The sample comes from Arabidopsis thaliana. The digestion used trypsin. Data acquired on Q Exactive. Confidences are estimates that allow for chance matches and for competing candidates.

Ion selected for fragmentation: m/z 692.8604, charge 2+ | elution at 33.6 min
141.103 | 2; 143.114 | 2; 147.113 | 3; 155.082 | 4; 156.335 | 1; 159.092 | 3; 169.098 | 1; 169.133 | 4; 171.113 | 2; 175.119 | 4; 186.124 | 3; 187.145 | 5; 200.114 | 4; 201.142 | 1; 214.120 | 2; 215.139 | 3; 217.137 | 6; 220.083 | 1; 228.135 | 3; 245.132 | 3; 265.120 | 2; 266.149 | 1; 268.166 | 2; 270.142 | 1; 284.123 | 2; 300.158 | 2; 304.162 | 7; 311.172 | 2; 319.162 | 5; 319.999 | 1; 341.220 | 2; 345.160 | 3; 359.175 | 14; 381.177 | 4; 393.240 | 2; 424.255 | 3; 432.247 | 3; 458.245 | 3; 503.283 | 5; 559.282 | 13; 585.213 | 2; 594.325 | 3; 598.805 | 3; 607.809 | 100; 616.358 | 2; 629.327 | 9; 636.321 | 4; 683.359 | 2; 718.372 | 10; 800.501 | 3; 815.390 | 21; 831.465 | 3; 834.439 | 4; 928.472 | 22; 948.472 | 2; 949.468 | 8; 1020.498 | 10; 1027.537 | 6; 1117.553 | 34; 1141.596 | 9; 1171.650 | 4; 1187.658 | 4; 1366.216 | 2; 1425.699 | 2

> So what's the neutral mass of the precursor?
Multiplying (m/z − 1.00728) by 2 gives a neutral mass of 1383.706 Da.

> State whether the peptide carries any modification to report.
No, none.

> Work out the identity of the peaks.
m/z 147.113: y(1)
m/z 319.162: y(3)
m/z 432.247: y(4)
m/z 503.283: y(5)
m/z 834.439: y(8)
m/z 949.468: y(9)
m/z 1020.498: y(10)
m/z 1117.553: y(11)
m/z 559.282: y(11)^2
m/z 607.809: y(12)^2
m/z 636.321: y(13)^2
m/z 171.113: b(2)
m/z 268.166: b(3)
m/z 598.805: y(12)-H2O^2
m/z 141.103: PA-CO internal
m/z 155.082: GP internal
m/z 169.098: PA internal
m/z 217.137: MI-CO internal
m/z 245.132: MI internal
m/z 266.149: PPA internal
m/z 284.123: PAD internal
m/z 381.177: PPAD internal

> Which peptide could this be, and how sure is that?
LGPPADSMIALGDK
Posterior probability: 99%